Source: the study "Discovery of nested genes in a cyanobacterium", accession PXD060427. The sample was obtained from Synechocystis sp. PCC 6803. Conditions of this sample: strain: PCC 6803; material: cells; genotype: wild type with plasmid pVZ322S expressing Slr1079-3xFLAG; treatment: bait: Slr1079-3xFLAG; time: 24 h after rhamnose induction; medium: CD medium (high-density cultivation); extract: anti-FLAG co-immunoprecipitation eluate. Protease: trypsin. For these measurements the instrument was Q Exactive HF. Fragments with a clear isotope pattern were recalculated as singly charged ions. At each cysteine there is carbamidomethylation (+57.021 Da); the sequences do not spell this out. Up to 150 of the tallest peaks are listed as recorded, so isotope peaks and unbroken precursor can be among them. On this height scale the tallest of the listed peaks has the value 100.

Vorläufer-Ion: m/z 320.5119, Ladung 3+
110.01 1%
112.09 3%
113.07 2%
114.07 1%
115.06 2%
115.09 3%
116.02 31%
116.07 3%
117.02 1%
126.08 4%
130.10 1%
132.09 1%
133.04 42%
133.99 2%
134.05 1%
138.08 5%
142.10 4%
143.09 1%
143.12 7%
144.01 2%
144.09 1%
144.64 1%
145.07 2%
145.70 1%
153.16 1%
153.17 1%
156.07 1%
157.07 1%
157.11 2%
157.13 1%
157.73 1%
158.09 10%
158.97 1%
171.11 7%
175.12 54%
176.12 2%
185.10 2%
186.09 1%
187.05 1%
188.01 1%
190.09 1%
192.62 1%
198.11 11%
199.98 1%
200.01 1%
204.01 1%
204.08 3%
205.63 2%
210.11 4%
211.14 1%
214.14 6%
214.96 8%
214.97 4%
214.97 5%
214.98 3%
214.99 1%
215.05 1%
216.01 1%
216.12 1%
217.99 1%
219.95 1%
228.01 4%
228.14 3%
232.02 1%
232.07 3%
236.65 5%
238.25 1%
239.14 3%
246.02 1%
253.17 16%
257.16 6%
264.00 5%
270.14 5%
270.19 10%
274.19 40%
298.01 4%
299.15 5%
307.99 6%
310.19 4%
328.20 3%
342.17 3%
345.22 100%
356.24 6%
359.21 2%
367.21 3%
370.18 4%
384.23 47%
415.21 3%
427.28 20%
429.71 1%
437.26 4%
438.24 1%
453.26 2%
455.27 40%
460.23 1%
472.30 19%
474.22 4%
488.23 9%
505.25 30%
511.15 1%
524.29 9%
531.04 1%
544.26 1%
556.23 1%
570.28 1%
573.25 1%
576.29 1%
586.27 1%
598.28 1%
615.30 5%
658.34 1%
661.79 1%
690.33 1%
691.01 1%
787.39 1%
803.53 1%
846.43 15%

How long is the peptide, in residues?
The peptide is 8 residues long.

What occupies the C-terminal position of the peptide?
Arginine (R)

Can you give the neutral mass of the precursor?
The neutral mass is 958.514 Da, from (m/z − 1.00728) × 3.

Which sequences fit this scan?
IRNACAVR - confident, 99%

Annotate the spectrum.
345.22 (y3), 175.12 (y1), 384.23 (b3), 133.04 (Imm-C(cam)), 274.19 (y2), 455.27 (b4), 505.25 (y4), 427.28 (a4), 253.17 (b2-17), 846.43 (y7), 270.19 (b2), 158.09 (y1-17), 488.23 (y4-17), 171.11 (int. AV), 143.12 (int. AV-28), 257.16 (y2-17), 356.24 (a3), 615.30 (b5), 299.15 (b5-18^2+), 437.26 (b4-18), 232.07 (int. AC), 367.21 (b3-17), 328.20 (y3-17), 112.09 (Imm-R-17), 415.21 (y7-17^2+), 228.14 (b4^2+), 204.08 (int. AC-28), 176.12 (y1 isotope), 157.11 (y1-18), 690.33 (y6), 438.24 (b4-17), 598.28 (b5-17), 192.62 (b3^2+), 576.29 (y5), 186.09 (int. NA), 134.05 (Imm-C(cam) isotope)

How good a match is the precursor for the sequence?
theoretical_mz=320.5116; error=+0.8 ppm.

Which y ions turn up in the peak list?
y1, y2, y3, y4, y5, y6 and y7.